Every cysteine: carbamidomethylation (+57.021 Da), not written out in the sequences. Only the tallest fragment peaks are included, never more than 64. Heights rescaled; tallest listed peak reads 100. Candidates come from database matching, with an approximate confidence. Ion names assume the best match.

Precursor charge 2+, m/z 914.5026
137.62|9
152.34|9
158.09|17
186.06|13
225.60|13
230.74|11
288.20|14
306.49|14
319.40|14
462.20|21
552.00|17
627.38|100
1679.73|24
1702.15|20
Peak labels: 158.09 is a2; 288.20 is y2; 462.20 is b4; 627.38 is y5
Suggested sequence: NAFEVLTNAQIPLELR (0.60)
Measured neutral mass: 1826.991 Da

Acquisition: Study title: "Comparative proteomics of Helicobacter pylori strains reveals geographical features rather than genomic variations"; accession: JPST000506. Sample details: organism: Helicobacter pylori. The digestion used trypsin.